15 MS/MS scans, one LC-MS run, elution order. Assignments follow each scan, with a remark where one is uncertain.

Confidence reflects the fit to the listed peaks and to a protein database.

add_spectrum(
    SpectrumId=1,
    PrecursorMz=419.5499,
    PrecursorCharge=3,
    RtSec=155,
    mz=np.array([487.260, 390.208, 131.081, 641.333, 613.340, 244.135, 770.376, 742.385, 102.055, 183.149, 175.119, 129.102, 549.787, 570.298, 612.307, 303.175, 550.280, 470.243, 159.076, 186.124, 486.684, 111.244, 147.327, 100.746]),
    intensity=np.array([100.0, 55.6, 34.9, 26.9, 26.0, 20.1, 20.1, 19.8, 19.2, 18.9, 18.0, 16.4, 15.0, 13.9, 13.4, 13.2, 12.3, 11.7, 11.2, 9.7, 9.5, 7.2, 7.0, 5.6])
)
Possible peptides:
1. SASRPAAEPSGAR	99%
Elemental formula: C50H85N19O19 | Error: +0.8 ppm | Observed mass: 1255.628 Da
Peaks accounted for:
ion	m/z
y5	487.260
y4	390.208
a2	131.081
b7	641.333
a7	613.340
y5 2+	244.135
b8	770.376
a8	742.385
immonium E	102.055
y1	175.119
y11 2+	549.787
b6	570.298
y3	303.175
b2	159.076

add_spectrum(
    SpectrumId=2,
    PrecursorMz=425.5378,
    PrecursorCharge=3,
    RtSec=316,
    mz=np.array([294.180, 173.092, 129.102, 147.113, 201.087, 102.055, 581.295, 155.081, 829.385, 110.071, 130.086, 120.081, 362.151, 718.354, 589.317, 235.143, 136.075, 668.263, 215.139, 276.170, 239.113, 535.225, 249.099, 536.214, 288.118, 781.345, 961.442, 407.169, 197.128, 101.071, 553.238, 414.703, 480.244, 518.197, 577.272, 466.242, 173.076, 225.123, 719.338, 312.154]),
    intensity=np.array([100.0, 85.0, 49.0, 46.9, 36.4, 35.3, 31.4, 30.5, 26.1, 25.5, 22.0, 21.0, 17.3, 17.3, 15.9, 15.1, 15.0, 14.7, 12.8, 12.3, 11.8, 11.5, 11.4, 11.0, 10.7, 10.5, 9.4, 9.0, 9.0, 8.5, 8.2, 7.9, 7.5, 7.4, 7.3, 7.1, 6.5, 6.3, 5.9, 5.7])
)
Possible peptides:
1. AELDQHTADFK	99%
Elemental formula: C55H83N15O20 | Error: -1.8 ppm | Observed mass: 1273.592 Da
Peaks accounted for:
ion	m/z
y2	294.180
a2	173.092
y1-H2O	129.102
y1	147.113
b2	201.087
immonium E	102.055
y5	581.295
y7-NH3	829.385
immonium H	110.071
y1-NH3	130.086
immonium F	120.081
y6	718.354
y2-H2O	276.170
internal HT	239.113
internal TAD	288.118
y8	961.442
immonium Q	101.071
y7-H2O 2+	414.703
y4	480.244

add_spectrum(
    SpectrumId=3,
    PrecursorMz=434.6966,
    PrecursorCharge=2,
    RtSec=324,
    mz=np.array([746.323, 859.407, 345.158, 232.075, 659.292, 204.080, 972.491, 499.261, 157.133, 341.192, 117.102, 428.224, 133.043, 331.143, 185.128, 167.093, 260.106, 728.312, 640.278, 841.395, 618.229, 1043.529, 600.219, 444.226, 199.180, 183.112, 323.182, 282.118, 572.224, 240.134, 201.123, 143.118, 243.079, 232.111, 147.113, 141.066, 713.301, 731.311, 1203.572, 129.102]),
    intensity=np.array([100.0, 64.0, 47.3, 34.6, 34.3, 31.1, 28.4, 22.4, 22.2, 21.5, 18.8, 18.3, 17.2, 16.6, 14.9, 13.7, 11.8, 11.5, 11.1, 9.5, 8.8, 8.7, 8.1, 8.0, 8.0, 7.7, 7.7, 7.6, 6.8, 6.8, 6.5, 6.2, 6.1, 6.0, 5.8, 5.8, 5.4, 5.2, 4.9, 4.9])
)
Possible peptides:
1. EVADC[+57.0215]FK	90%
Elemental formula: C37H57N9O13S | Error: -1.2 ppm | Observed mass: 867.379 Da
Peaks accounted for:
ion	m/z
immonium C(cam)	133.043
y5	640.278
a2	201.123
y1	147.113
y1-H2O	129.102

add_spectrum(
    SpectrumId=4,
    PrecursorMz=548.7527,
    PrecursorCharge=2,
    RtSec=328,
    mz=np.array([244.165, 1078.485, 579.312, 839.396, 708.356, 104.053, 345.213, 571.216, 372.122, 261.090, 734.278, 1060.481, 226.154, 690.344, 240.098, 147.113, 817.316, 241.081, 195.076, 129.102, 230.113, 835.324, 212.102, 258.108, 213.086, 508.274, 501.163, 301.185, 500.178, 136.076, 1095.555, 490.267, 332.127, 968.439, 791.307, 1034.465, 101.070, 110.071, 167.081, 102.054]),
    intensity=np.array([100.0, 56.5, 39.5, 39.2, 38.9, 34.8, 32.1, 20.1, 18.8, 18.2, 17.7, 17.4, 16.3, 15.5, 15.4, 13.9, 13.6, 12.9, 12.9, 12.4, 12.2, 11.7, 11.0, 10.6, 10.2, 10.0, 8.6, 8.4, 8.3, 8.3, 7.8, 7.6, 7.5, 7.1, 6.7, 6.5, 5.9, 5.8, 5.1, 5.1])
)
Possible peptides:
1. QEMEAYTPK	99%
Elemental formula: C47H73N11O17S | Error: +0.2 ppm | Observed mass: 1095.491 Da
Peaks accounted for:
ion	m/z
y2	244.165
y5	579.312
y7	839.396
y6	708.356
immonium M	104.053
y3	345.213
b5-H2O	571.216
b3-NH3	372.122
internal EM	261.090
b6-H2O	734.278
y2-H2O	226.154
y6-H2O	690.344
b2-H2O	240.098
y1	147.113
b2-NH3	241.081
y1-H2O	129.102
a2	230.113
b7-H2O	835.324
b2	258.108
y4	508.274
b4-NH3	501.163
b4-H2O	500.178
immonium Y	136.076
y4-H2O	490.267
internal MEA	332.127
y8	968.439
a1	101.070
immonium E	102.054

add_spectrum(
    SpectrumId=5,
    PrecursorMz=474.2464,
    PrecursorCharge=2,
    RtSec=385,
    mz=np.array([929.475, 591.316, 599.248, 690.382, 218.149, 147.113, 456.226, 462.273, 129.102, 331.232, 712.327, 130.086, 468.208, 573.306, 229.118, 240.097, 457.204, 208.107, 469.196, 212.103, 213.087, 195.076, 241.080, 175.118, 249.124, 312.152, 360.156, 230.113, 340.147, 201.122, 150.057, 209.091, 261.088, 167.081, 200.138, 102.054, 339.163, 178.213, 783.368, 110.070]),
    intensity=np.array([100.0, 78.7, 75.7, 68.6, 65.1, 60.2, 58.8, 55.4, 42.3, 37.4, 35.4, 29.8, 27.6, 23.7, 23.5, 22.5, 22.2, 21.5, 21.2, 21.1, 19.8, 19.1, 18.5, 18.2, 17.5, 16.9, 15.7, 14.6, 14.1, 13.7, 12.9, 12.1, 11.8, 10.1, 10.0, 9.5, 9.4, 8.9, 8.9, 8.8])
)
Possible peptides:
1. QEVEMLAK	99%
Elemental formula: C40H70N10O14S | Error: -1.2 ppm | Observed mass: 946.478 Da
Peaks accounted for:
ion	m/z
y5	591.316
b5-H2O	599.248
y6	690.382
y2	218.149
y1	147.113
y4	462.273
y1-H2O	129.102
y3	331.232
b6-H2O	712.327
y1-NH3	130.086
b4-H2O	468.208
y5-H2O	573.306
internal EV	229.118
b2-H2O	240.097
b4-NH3	469.196
b2-NH3	241.080
internal VEM	360.156
a2	230.113
b3-NH3	340.147
y2-NH3	201.122
internal EM	261.088
y2-H2O	200.138
immonium E	102.054
b3-H2O	339.163
b7-H2O	783.368

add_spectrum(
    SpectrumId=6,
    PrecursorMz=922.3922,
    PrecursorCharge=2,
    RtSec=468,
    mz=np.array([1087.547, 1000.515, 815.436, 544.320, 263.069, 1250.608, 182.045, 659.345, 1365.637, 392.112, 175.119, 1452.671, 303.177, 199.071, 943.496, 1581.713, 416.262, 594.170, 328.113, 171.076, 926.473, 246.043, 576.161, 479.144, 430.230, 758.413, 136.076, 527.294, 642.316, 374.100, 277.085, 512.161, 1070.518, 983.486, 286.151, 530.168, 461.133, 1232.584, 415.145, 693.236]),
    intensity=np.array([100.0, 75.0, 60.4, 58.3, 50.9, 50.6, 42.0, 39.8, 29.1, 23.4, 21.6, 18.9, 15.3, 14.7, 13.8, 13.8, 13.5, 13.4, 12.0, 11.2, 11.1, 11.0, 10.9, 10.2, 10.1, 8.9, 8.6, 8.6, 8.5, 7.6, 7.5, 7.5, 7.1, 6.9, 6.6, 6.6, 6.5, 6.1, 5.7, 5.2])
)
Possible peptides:
1. DM[+15.9949]ESDYSGQGVDQLQR	99%
Elemental formula: C73H114N22O32S | Error: +0.4 ppm | Observed mass: 1842.770 Da
Peaks accounted for:
ion	m/z
y10	1087.547
y9	1000.515
y7	815.436
y4	544.320
b2	263.069
y11	1250.608
y5	659.345
y12	1365.637
b3	392.112
y1	175.119
y13	1452.671
y2	303.177
b2-CH4SO	199.071
y8	943.496
y14	1581.713
y3	416.262
b5	594.170
b3-CH4SO	328.113
y8-NH3	926.473
b5-H2O	576.161
b4	479.144
y6	758.413
immonium Y	136.076
y4-NH3	527.294
y5-NH3	642.316
b3-H2O	374.100
internal M[+15.9949]E	277.085
y10-NH3	1070.518
y9-NH3	983.486
y2-NH3	286.151
b4-H2O	461.133
b4-CH4SO	415.145
b6-CH4SO	693.236

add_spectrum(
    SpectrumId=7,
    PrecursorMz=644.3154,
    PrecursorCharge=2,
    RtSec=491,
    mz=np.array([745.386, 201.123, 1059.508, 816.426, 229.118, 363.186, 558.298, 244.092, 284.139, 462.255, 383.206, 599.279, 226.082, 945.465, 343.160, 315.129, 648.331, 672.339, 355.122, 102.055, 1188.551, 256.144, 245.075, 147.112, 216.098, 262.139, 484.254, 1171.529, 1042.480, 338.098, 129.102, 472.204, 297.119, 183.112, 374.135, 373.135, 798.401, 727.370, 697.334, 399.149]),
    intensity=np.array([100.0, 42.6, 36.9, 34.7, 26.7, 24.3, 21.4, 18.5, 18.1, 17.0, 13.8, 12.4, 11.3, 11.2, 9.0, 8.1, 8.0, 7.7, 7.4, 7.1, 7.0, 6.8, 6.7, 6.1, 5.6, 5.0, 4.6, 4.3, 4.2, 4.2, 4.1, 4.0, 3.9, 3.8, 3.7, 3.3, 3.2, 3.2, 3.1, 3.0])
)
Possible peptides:
1. VENEAPWVTDK	99%
Elemental formula: C57H86N14O20 | Error: +1.5 ppm | Observed mass: 1286.616 Da
Peaks accounted for:
ion	m/z
y6	745.386
a2	201.123
y9	1059.508
y7	816.426
b2	229.118
y3	363.186
internal EN	244.092
internal PW	284.139
y4	462.255
internal PWV	383.206
internal PWVTD	599.279
internal EN-H2O	226.082
y8	945.465
b3	343.160
internal NEA	315.129
y5	648.331
internal ENE-H2O	355.122
immonium E	102.055
y10	1188.551
internal PW-CO	256.144
y1	147.112
internal EN-CO	216.098
y2	262.139
internal PWVT	484.254
y10-NH3	1171.529
y9-NH3	1042.480
y1-H2O	129.102
b4	472.204
internal NEA-H2O	297.119
internal ENE	373.135
y6-H2O	727.370

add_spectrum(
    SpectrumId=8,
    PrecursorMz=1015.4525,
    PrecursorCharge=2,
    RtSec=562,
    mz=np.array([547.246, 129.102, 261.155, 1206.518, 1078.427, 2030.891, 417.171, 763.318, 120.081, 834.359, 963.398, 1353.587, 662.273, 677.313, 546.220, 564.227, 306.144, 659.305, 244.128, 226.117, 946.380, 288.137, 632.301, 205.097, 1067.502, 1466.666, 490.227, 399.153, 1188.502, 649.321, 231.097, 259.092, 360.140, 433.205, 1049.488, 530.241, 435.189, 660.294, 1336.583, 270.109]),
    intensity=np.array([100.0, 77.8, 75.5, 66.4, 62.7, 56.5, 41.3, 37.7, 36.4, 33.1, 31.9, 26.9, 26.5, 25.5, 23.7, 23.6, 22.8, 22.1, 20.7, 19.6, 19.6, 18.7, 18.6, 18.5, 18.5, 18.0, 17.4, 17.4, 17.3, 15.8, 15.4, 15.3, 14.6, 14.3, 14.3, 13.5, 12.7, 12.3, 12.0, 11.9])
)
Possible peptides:
1. FGTEELFKDEATDGGGDNK	99%
Elemental formula: C86H128N22O35 | Error: -0.4 ppm | Observed mass: 2028.890 Da
Peaks accounted for:
ion	m/z
y6	547.246
y1-H2O	129.102
y2	261.155
y12	1206.518
y11	1078.427
b4-H2O	417.171
y8	763.318
immonium F	120.081
y9	834.359
y10	963.398
y13	1353.587
y7	662.273
b6	677.313
b5-H2O	546.220
b5	564.227
b3	306.144
b6-H2O	659.305
y2-NH3	244.128
y10-NH3	946.380
b3-H2O	288.137
b2	205.097
b9	1067.502
y14	1466.666
y5	490.227
y12-H2O	1188.502
a6	649.321
internal TE	231.097
internal EE	259.092
internal TEE	360.140
y4	433.205
b9-H2O	1049.488
b4	435.189

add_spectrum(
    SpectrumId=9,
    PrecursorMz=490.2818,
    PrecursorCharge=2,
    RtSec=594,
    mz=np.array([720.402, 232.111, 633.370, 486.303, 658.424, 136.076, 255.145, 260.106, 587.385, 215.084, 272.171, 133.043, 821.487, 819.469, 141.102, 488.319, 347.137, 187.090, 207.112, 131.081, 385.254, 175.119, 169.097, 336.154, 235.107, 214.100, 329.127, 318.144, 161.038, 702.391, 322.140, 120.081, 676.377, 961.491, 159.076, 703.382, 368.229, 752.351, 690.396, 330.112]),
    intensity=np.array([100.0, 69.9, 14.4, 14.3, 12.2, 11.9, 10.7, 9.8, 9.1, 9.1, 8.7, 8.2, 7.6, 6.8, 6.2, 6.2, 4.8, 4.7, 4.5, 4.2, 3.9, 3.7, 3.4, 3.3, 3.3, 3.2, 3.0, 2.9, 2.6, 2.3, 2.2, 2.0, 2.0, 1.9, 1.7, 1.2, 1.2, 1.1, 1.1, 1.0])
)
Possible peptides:
1. SAYAVSLLR	99%
Elemental formula: C44H74N12O13 | Error: -0.8 ppm | Observed mass: 978.549 Da
Peaks accounted for:
ion	m/z
y6	658.424
immonium Y	136.076
y5	587.385
y7	821.487
y4	488.319
a2	131.081
y1	175.119
b3	322.140
b2	159.076

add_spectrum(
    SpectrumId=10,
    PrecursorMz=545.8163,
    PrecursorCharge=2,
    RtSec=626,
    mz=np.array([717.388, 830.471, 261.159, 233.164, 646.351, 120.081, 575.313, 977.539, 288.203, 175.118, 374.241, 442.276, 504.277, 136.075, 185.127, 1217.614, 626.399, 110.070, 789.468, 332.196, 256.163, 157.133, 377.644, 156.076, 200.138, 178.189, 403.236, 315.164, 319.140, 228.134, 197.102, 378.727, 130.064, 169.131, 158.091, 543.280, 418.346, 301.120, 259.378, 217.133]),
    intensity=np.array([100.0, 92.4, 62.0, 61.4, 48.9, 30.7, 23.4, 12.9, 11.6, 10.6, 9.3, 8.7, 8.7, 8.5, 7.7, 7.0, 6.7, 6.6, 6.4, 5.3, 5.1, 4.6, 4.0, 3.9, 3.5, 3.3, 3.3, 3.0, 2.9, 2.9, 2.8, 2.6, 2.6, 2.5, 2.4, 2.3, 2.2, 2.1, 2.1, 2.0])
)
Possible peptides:
1. IFIAAASEIR	99%
Elemental formula: C50H83N13O14 | Error: -0.2 ppm | Observed mass: 1089.618 Da
Peaks accounted for:
ion	m/z
y7	717.388
y8	830.471
b2	261.159
a2	233.164
y6	646.351
immonium F	120.081
y5	575.313
y9	977.539
y2	288.203
y1	175.118
b3	374.241
y4	504.277
internal IA	185.127
internal FIA	332.196
internal IAA	256.163
internal IA-CO	157.133
internal FIAA	403.236
y6-NH3 2+	315.164
y1-NH3	158.091

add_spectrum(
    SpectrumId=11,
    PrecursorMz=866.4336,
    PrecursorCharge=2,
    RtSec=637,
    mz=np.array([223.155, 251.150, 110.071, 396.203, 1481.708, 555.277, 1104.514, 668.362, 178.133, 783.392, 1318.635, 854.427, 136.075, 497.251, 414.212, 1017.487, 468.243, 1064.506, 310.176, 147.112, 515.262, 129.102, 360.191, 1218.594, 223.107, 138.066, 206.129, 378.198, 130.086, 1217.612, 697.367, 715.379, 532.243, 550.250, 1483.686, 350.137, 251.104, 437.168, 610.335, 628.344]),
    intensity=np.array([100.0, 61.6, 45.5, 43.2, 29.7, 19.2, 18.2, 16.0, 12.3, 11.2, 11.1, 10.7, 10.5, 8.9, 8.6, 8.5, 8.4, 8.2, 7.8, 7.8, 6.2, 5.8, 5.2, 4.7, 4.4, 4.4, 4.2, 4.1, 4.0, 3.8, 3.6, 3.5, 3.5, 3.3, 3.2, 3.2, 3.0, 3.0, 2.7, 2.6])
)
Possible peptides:
1. HIYTLSYADLSASYK	99%
Elemental formula: C80H118N18O25 | Error: +0.6 ppm | Observed mass: 1730.853 Da
Peaks accounted for:
ion	m/z
a2	223.155
b2	251.150
immonium H	110.071
b3-H2O	396.203
y13	1481.708
y5	555.277
y10	1104.514
y6	668.362
y7	783.392
y12	1318.635
y8	854.427
immonium Y	136.075
b4-H2O	497.251
b3	414.212
y9	1017.487
y4	468.243
b9	1064.506
y2	310.176
y1	147.112
b4	515.262
y1-H2O	129.102
internal SY-CO	223.107
y1-NH3	130.086
y11	1217.612
b6-H2O	697.367
b6	715.379
internal YAD	350.137
internal SY	251.104
internal SYAD	437.168
b5-H2O	610.335
b5	628.344

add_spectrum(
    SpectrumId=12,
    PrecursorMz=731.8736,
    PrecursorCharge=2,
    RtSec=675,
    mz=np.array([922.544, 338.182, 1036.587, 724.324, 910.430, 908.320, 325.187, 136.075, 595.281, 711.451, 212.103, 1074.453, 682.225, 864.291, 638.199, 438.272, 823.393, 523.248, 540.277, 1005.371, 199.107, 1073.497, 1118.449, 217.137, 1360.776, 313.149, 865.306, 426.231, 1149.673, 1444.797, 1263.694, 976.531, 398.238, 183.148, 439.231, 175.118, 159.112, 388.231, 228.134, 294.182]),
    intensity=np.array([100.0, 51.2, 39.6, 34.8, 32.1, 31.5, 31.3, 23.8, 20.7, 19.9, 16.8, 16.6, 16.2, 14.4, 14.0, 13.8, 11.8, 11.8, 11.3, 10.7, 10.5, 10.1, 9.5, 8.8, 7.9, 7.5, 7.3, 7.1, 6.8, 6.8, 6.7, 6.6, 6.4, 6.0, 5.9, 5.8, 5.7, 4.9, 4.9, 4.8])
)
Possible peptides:
1. MLNQC[+57.0215]LESLVQK	60%
Observed mass: 1461.733 Da
Peaks accounted for:
ion	m/z
a2	217.137
y8	976.531
Likely co-fragmented peptide: TPNLNPNPLINVR/2 at m/z 731.41, with y1 175.118, b2 199.107, b3 313.149, y3 388.231, b5 540.277, y6 711.451, y8 922.544, y9 1036.587, y10 1149.673, y12 1360.776

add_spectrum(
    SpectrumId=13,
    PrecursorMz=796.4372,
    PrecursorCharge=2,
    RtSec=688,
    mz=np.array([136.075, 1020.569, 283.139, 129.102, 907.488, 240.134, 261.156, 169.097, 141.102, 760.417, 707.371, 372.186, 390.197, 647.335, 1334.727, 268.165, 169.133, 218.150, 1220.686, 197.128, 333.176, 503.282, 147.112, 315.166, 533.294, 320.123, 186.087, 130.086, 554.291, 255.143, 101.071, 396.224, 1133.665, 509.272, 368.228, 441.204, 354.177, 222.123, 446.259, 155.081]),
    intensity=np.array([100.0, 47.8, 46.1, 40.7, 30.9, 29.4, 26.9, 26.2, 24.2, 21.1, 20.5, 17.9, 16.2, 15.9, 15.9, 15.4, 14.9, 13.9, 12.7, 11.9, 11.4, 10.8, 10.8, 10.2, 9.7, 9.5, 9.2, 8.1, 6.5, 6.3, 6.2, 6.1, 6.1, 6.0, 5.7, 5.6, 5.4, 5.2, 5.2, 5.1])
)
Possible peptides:
1. EKNSILFLNSLDAK	99%
Elemental formula: C71H118N18O23 | Error: -1.2 ppm | Observed mass: 1590.860 Da
Peaks accounted for:
ion	m/z
y9	1020.569
y1-H2O	129.102
y8	907.488
b2-H2O	240.134
y7	760.417
b3	372.186
y6	647.335
y12	1334.727
y2	218.150
y11	1220.686
y3	333.176
y1	147.112
y3-H2O	315.166
y5	533.294
y1-NH3	130.086
b5-H2O	554.291
y10	1133.665
b4-H2O	441.204
b3-H2O	354.177
y4	446.259

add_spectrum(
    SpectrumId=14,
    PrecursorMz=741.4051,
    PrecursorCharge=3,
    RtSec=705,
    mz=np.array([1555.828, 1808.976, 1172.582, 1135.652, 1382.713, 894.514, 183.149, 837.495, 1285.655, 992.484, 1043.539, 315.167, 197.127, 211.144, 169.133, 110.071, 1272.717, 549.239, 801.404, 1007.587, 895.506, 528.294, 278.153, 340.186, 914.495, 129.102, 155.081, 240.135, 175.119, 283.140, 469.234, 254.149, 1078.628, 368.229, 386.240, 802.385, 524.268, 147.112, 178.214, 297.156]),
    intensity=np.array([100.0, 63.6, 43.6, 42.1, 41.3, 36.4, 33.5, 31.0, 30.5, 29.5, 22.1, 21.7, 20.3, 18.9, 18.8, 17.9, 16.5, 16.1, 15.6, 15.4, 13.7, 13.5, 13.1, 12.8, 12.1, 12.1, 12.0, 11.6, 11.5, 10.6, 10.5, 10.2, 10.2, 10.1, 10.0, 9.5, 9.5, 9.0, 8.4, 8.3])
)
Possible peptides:
1. GSIGVPGVPGEHGAIGPPGLQGIR	90%
Elemental formula: C98H160N30O29 | Error: -1.5 ppm | Observed mass: 2221.193 Da
Peaks accounted for:
ion	m/z
y16	1555.828
y19	1808.976
y12	1135.652
y9	894.514
y8	837.495
b4	315.167
internal VP	197.127
internal VP-CO	169.133
immonium H	110.071
y13	1272.717
internal PGEHGA	549.239
y10	1007.587
internal PG	155.081
b3-H2O	240.135
y1	175.119
internal GVP	254.149
y11	1078.628
b4-H2O	297.156

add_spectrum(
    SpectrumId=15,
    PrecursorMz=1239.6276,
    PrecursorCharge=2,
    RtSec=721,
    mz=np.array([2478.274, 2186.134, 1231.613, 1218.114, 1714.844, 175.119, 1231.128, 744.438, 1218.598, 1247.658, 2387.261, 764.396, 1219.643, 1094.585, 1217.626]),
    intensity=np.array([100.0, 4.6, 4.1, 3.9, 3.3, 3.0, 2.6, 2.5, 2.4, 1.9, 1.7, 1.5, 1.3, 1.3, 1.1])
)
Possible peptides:
1. YETTIRPIC[+57.0215]LPC[+57.0215]TEGSIQALR	90%
Elemental formula: C106H176N30O34S2 | Error: -0.0 ppm | Observed mass: 2477.241 Da
Peaks accounted for:
ion	m/z
y19	2186.134
y11	1231.613
y15	1714.844
y1	175.119
precursor-NH3 2+	1231.128
y7	744.438
b10	1247.658
b6	764.396

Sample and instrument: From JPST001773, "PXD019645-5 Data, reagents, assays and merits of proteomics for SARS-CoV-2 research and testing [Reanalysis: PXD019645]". Cell lysate digested and fractionated offline (about 48 fractions); fractions analysed by LC-MS/MS on an Orbitrap Fusion Lumos, processed with MaxQuant. Digested with trypsin. Data were collected on Orbitrap Fusion Lumos.